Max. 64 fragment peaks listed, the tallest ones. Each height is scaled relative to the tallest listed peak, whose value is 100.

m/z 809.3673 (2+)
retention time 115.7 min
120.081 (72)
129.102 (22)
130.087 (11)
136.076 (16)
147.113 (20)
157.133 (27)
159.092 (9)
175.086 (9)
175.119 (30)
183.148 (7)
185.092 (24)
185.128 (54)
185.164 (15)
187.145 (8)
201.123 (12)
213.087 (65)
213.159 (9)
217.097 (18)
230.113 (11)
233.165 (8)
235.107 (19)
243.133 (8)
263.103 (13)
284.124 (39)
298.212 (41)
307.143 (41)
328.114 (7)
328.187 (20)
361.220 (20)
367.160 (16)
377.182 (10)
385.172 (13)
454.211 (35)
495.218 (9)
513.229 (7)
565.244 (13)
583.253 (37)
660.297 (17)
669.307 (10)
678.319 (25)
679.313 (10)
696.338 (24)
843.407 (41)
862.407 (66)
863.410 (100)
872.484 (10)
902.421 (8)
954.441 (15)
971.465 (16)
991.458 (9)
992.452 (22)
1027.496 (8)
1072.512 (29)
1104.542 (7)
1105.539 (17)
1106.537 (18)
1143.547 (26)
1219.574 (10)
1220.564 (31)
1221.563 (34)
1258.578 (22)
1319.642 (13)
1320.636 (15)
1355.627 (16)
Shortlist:
#1 FDPDATQFIEFC[Carbamidomethyl]K - confident, 99%
Error: +1.2 ppm; Bonds covered: 11 of 12; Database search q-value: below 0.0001; Measured neutral mass: 1616.720 Da
Matched peaks:
ion	m/z
y1	147.113
y2	307.143
y3	454.211
y4	583.253
y5	696.338
y6	843.407
y7	971.465
y8	1072.512
y9	1143.547
y10	1258.578
y11	1355.627
y11^2	678.319
b2	263.103
y1-18	129.102
y1-17	130.087
y4-18	565.244
y5-17	679.313
y7-17	954.441
y11-18^2	669.307
a2	235.107
int. PDA	284.124
int. DPD	328.114
int. TQF	377.182
int. PDAT	385.172
int. PDATQ	513.229
int. PDATQF	660.297
imm. F	120.081

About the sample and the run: The sample was sourced from Mus musculus. Experimental condition: material: whole brain; genotype: microglia-specific Grb2 knockout (Cx3cr1-Cre Grb2 fl/fl); health: hydrocephalus. Peptides were generated by digestion with trypsin. How were the spectra acquired? On Q Exactive Plus, using HCD.